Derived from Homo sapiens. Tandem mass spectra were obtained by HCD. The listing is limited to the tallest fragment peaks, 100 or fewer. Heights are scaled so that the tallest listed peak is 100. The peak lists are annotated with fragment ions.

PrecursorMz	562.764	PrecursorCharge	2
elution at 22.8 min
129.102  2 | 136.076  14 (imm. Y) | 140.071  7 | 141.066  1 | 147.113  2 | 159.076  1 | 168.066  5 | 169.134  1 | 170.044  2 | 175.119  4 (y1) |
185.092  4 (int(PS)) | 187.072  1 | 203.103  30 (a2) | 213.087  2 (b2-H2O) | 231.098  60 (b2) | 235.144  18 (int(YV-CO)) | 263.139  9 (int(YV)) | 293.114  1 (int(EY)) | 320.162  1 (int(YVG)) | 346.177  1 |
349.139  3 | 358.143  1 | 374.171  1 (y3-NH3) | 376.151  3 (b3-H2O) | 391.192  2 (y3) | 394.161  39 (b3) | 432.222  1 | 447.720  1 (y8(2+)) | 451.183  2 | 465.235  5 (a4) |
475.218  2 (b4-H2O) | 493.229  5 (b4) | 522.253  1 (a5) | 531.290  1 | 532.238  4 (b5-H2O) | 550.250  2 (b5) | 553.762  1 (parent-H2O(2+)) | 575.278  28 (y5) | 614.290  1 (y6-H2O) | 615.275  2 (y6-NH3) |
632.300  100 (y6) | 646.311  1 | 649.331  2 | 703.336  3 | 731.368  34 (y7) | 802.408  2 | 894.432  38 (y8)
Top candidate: TEYVGPSSER [almost certain, 99%]
Modified residues: none | Chemical formula: C47H73N13O19 | Backbone bonds with an ion: 6 of 9 | Protein: Thrombospondin-2 (THBS2, P35442) | Order taken from the database: T1-E2, P6-S7, S8-E9